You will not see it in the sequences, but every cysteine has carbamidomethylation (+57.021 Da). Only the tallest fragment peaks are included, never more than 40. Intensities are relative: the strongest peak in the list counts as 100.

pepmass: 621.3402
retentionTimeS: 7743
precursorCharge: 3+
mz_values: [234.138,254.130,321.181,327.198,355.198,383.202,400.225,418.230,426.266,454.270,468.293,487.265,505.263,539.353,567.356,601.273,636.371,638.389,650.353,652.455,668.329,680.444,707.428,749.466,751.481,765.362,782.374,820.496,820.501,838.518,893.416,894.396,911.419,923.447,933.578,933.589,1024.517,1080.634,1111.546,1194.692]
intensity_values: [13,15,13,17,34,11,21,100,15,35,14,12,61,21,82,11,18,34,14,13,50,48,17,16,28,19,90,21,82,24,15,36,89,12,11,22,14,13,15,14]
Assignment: LPSGLVIASIENYSPSSK
Chance of being right: 99%
Modifications: none | Calculated mass: 1860.9833 Da | Precursor error: +8.3 ppm | Intensity explained: 72% | Cleavages seen: 12 of 17 | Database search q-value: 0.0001 | Neutral mass: 1860.999 Da | Residues the ladder does not order: L1-G4, S16-K18
Peak labels: 321.181: y3 | 355.198: b4 | 400.225: y4-H2O | 418.230: y4 | 454.270: int. PSGLV | 468.293: b5 | 487.265: y5-H2O | 505.263: y5 | 567.356: b6 | 668.329: y6 | 680.444: b7 | 751.481: b8 | 765.362: y7-NH3 | 782.374: y7 | 820.496: b9-H2O | 838.518: b9 | 893.416: y8-H2O | 894.396: y8-NH3 | 911.419: y8 | 933.578: b10-H2O | 1024.517: y9 | 1080.634: b11 | 1111.546: y10 | 1194.692: b12

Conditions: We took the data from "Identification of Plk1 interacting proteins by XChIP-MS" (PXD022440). Biological source: Xenopus laevis. The sample: material: chromatin immunoprecipitate from sperm nuclei replicated in egg extract; extract: formaldehyde cross-linked chromatin immunoprecipitation, in-gel tryptic digest. Protease: trypsin. Spectra from TripleTOF 4600.